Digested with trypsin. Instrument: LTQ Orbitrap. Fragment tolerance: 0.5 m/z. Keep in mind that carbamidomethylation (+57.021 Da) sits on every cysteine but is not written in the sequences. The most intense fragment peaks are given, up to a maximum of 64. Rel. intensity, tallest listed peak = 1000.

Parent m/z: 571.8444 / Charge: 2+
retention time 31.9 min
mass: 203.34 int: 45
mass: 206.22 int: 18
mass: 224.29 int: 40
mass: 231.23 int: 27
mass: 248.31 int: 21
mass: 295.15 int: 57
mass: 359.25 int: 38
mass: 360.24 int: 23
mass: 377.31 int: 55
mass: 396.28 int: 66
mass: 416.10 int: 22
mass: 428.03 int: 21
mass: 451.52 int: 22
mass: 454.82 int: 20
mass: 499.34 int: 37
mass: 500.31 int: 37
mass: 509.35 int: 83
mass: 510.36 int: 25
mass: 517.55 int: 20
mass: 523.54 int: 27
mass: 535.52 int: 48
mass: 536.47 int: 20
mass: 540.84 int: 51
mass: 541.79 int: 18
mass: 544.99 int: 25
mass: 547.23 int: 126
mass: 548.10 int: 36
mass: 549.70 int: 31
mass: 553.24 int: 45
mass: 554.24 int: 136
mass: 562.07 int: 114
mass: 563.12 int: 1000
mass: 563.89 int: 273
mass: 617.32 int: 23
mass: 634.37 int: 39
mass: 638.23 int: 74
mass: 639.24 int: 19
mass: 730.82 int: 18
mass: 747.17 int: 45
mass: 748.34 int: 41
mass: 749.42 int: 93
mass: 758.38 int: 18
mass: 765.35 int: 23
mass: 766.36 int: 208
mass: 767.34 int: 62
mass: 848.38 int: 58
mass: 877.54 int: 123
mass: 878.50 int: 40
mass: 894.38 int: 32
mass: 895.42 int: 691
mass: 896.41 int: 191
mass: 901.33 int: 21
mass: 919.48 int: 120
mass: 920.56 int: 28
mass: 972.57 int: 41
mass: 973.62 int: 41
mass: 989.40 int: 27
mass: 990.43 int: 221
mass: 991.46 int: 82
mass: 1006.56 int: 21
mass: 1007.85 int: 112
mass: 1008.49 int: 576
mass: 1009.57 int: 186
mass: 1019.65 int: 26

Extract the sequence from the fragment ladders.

A neutral mass of 1141.674 Da follows from the precursor at m/z 571.8444 with charge 2+.

The y ions, taken from the C-terminus, build up from water plus a proton (19.018):
y? 295.15: +276.13 = a gap consistent with E + F, or E + M(+15.99), or L/I + Y
y? 396.28: +101.13 = T
y? 509.35: +113.07 = L/I
y? 638.23: +128.88 = E
y? 766.36: +128.13 = K/Q
y? 895.42: +129.06 = E
y? 1008.49: +113.07 = L/I
MH+ exceeds the last y ion by 134.19, corresponding to an open gap

b ions in order from the N-terminus, measured from a proton (1.007):
b? 377.31: +376.30 = an open gap
b? 634.37: +257.06 = a gap consistent with A + W, or C(+57.02) + P, or E + K/Q, or R + T
b? 848.38: +214.01 = a gap consistent with D + V, or L/I + T
b? 919.48: +71.10 = A
b? 990.43: +70.95 = A
Last b ion to whole peptide (MH+, less water): 134.24 = an open gap

What the steps support is [134.19 Da]LE(K/Q)ELTAA[134.24 Da]; they leave the rest open. L is written for L/I.

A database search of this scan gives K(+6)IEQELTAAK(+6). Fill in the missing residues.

The gap of 134.19 is K(+6), calculated 134.115.
The gap of 134.24 is K(+6), calculated 134.115.
The whole peptide comes to 1141.675 Da, against 1141.674 measured.

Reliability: confident
Matched peaks:
b2-NH3 231.23
y3 295.15
b3-H2O 359.25
b3 377.31
y4 396.28
y5 509.35
y5 isotope 510.36
parent-H2O++ 563.12
b5-NH3 617.32
b5 634.37
y6 638.23
y6 isotope 639.24
y7-NH3 749.42
y7 766.36
y7 isotope 767.34
b7 848.38
y8 895.42
y8 isotope 896.41
b8 919.48
b8 isotope 920.56
b9-H2O 972.57
b9 990.43
y9 1008.49
y9 isotope 1009.57